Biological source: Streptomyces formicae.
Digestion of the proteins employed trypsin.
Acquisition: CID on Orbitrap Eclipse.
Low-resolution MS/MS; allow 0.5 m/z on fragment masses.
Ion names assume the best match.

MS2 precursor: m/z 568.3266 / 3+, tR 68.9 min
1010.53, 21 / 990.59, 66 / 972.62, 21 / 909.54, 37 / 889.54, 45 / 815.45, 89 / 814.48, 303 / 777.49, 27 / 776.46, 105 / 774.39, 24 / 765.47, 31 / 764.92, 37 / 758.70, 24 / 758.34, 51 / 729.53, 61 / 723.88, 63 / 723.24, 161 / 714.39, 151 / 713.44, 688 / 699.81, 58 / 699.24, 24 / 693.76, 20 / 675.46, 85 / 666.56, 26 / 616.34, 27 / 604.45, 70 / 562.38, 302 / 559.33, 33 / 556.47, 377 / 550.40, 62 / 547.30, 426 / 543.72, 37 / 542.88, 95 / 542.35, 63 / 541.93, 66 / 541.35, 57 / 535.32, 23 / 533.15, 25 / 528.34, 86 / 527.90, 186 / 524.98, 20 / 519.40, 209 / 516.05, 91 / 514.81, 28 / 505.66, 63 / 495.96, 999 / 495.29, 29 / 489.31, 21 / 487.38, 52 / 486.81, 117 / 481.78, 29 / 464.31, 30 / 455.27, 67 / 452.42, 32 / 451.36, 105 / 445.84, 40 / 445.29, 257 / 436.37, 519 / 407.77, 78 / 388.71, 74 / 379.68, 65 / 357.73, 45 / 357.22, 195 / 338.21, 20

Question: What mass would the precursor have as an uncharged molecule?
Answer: Neutral mass: 1701.958 Da; formula: (m/z − 1.00728) × 3.

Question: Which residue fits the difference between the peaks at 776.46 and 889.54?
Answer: Spacing 113.08 -> leucine or isoleucine (L/I), residue mass 113.08.

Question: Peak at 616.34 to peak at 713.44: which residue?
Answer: They sit 97.10 apart, and that matches proline (P) (residue mass 97.05).

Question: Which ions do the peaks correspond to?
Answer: y5 = 616.34, y6 +P = 713.44, y6 2+ = 357.22, y7 +T = 814.48, y7 2+ = 407.77, y8 2+ +L = 464.31, y9 2+ +T = 514.81, y10 2+ +A = 550.40, b3 +[+304.2071]-EAV = 604.45, b4 +A = 675.46, b5 +T = 776.46, b6 +L = 889.54, b6 2+ = 445.29, b7 +T = 990.59, b7 2+ = 495.96, b12 2+ = 764.92, b6-H2O 2+ = 436.37, b7-H2O = 972.62, b7-H2O 2+ = 486.81, prec-H2O 3+ = 562.38, y6 M+1 = 714.39, b5 M+1 = 777.49, y7 M+1 = 815.45

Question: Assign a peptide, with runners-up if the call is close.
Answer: [+304.2071]-EAVATLTPEQLAR (prob. 99%)

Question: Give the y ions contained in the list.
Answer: y5, y6, y7, y8, y9 and y10.